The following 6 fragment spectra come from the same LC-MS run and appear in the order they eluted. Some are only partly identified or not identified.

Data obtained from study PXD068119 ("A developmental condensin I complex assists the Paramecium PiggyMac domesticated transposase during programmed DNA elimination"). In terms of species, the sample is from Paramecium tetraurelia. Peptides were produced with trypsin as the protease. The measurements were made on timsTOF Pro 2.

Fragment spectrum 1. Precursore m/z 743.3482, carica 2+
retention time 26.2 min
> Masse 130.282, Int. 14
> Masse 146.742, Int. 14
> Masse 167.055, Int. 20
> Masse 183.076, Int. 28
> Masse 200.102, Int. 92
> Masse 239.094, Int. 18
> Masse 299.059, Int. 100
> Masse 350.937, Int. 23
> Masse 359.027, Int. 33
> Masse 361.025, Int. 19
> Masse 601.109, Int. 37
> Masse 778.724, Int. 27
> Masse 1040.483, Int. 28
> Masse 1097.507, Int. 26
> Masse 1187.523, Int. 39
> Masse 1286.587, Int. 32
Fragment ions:
183.076 → b2-NH3
200.102 → b2
1040.483 → y9
1187.523 → y10
1286.587 → y11
Candidate peptides:
- AQVM(ox)NDESSYVVK 0.90
Chemical formula: C62H100N16O24S | Error: +0.1 ppm | Measured neutral mass: 1484.682 Da

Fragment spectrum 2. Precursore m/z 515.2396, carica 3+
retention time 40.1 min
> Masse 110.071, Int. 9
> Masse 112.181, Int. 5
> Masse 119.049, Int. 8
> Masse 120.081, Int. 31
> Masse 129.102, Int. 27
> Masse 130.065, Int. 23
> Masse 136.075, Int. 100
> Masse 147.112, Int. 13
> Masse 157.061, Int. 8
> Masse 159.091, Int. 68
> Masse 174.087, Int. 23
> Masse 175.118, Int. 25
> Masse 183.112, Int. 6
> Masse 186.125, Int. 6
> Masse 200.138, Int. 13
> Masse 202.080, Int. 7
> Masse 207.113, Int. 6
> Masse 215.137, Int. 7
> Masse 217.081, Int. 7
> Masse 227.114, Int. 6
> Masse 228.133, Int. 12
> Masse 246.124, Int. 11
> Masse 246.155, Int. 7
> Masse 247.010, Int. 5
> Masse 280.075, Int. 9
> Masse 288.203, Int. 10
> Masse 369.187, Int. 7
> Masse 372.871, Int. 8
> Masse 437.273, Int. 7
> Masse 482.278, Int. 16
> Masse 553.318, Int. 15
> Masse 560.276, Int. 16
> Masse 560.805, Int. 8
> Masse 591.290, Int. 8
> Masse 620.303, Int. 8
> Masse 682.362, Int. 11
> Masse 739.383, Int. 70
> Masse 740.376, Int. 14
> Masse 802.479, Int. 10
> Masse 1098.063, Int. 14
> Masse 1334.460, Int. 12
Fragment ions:
110.071 → Imm-H
159.091 → Imm-W
174.087 → a2
175.118 → y1
202.080 → b2
288.203 → y2
482.278 → y4
553.318 → y5
682.362 → y6
739.383 → y7
Candidate peptides:
- NSWGSSWGEAGHIR 0.99
Chemical formula: C67H94N22O21 | Error: +0.4 ppm | Measured neutral mass: 1542.697 Da

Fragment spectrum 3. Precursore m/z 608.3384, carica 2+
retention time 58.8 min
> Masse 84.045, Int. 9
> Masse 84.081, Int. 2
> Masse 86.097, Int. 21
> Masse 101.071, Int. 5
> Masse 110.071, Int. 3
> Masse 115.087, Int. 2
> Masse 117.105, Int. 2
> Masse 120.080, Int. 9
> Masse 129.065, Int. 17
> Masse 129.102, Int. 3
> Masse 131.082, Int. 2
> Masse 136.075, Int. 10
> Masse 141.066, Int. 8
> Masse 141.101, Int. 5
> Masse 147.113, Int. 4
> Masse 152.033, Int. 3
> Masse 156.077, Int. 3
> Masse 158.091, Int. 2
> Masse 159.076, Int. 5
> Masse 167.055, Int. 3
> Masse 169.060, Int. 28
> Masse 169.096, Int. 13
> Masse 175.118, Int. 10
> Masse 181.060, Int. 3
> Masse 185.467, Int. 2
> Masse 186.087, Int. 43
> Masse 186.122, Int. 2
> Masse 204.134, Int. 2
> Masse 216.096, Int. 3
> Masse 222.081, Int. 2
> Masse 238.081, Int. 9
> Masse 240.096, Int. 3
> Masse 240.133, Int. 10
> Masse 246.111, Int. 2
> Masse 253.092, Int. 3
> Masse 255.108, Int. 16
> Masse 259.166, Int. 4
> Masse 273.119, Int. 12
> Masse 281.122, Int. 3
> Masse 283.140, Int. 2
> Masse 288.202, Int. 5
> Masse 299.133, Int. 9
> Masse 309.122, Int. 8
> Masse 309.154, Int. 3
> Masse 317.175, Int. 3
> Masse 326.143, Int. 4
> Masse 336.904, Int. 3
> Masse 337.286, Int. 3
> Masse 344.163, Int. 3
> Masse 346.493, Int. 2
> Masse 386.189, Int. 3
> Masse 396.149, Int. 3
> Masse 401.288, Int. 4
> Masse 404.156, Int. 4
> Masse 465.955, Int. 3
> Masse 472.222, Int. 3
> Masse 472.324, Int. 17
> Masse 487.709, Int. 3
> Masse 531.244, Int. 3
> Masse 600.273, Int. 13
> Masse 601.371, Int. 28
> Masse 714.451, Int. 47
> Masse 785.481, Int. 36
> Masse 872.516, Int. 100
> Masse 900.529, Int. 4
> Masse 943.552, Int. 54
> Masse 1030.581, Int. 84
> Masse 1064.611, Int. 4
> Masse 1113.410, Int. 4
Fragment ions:
84.045 → Imm-E-H2O
86.097 → Imm-L/I
101.071 → Imm-Q
131.082 → int SA-CO
141.066 → int SA-H2O
158.091 → a2
159.076 → int SA
169.060 → b2-NH3
175.118 → y1
186.087 → b2
216.096 → int QS
255.108 → b3-H2O
273.119 → b3
288.202 → y2
326.143 → b4-H2O
401.288 → y3
472.324 → y4
601.371 → y5
714.451 → y6
785.481 → y7
872.516 → y8
943.552 → y9
1030.581 → y10
Candidate peptides:
- GQSASALEAILR 0.99
Chemical formula: C51H90N16O18 | Error: +0.3 ppm | Protein match: 40S ribosomal protein S21 (GSPATT00016116001, A0C1X5) | Protein positions: 62-73 | Measured neutral mass: 1214.662 Da

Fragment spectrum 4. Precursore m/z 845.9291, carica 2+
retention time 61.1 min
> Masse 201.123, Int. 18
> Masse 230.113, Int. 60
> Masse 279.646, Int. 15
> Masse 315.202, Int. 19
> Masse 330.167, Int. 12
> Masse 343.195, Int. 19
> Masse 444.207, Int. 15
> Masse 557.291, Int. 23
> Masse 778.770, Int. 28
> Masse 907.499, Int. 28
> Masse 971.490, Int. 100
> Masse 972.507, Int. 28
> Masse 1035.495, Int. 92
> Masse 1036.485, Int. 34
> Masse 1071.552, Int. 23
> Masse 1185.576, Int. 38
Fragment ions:
230.113 → b3
315.202 → a4
343.195 → b4
557.291 → b6
1035.495 → y9
Candidate peptides:
- TGAIVDVPIGM(ox)EM(ox)LGR 0.90
Chemical formula: C71H123N19O24S2 | Error: +0.4 ppm | Measured neutral mass: 1689.844 Da

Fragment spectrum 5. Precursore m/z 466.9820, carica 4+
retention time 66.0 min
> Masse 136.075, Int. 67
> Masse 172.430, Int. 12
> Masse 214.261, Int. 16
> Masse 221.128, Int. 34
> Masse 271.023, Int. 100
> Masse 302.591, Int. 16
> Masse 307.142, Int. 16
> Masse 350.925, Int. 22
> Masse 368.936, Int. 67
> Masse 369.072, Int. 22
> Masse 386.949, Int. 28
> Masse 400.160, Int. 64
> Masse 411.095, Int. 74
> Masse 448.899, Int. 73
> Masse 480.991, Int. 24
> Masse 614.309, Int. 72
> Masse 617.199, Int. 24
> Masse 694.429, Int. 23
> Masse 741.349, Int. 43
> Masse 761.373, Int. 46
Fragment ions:
136.075 → Imm-Y
307.142 → y2
400.160 → b3
614.309 → y5
741.349 → b6
761.373 → y6
Candidate peptides:
- FDHILDYVTFGHIC(cam)K 0.45
- FDHIIDYVTFGHIC(cam)K 0.45
Measured neutral mass: 1863.899 Da

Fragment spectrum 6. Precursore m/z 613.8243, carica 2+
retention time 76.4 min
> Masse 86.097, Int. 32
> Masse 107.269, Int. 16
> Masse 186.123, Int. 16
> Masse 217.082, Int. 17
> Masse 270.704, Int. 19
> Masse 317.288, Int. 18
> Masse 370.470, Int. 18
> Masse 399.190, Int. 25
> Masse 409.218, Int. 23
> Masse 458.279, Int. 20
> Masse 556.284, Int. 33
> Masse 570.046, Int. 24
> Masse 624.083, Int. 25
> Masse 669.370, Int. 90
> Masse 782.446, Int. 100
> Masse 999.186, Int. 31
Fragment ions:
86.097 → Imm-L/I
217.082 → a2
409.218 → y3
556.284 → y4
669.370 → y5
782.446 → y6
Candidate peptides:
- EDSLLIFAYR 0.90
Chemical formula: C57H87N13O17 | Error: -0.2 ppm | Protein match: Myb-like domain-containing protein (GSPATT00003029001, A0DYE4) | Protein positions: 143-152 | Measured neutral mass: 1225.634 Da